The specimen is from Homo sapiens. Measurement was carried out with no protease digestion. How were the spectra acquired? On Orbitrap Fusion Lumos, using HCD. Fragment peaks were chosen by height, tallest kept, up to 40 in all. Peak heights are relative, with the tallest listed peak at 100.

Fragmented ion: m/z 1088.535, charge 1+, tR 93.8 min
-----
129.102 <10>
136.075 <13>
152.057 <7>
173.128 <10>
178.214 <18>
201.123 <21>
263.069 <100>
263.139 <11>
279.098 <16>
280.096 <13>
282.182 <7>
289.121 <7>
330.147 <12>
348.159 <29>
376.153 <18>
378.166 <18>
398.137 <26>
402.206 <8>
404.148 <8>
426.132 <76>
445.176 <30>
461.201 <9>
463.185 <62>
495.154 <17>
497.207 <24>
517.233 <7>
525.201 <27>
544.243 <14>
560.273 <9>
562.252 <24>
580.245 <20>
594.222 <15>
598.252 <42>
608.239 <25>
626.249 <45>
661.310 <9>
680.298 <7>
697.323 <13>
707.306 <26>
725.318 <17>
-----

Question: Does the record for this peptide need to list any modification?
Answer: Yes. Modification list: oxidation on M3.

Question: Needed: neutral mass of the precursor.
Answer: 1087.528 Da; that is (m/z − 1.00728) times 1.

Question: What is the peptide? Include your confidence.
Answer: SIM(ox)DYVVFV (secure, 99%)

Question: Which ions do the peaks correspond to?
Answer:
* 426.132 = int(M(ox)DY)
* 463.185 = b4+
* 626.249 = b5+
* 598.252 = a5+
* 445.176 = b4-H2O+
* 348.159 = b3+
* 525.201 = int(M(ox)DYV)
* 707.306 = b6-H2O+
* 608.239 = b5-H2O+
* 562.252 = b5-CH4SO+
* 201.123 = b2+
* 376.153 = int(IM(ox)D)
* 378.166 = int(DYV)
* 725.318 = b6+
* 697.323 = a6+
* 136.075 = imm(Y)
* 173.128 = a2+

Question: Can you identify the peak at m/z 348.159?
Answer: m/z 348.159 is labelled b3+, which refers to the first 3 residues (SIM), charge 1+.

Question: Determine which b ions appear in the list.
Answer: b2, b3, b4, b5 and b6.

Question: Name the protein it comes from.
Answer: Sodium-dependent multivitamin transporter (SLC5A6, Q9Y289), residues 25 to 33.